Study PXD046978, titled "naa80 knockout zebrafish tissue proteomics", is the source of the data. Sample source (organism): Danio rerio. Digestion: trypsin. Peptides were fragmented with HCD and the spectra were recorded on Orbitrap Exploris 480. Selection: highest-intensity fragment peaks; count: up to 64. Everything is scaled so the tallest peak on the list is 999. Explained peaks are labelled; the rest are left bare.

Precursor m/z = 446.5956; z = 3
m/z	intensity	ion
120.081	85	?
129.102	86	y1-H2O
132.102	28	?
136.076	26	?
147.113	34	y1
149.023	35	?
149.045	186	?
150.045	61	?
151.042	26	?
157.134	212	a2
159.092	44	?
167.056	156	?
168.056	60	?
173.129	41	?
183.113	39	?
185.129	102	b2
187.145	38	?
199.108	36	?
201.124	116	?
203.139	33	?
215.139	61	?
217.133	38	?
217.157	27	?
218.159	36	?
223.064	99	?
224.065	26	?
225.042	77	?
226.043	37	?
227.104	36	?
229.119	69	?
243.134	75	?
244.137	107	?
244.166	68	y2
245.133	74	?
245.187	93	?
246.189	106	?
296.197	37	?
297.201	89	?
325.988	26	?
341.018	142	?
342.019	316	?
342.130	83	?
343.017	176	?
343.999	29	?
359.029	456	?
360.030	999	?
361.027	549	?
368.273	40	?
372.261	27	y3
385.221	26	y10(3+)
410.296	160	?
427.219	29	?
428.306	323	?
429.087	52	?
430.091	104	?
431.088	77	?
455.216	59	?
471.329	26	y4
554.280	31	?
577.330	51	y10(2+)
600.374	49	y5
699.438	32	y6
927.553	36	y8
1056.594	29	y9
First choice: ALPEDLVEVKPK (strong, 90%)
Mods: none
Molecular formula: C61H104N14O19
Precursor mass error: +3.5 ppm
Share of listed intensity explained: 12%
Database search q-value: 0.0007
Neutral mass: 1336.765 Da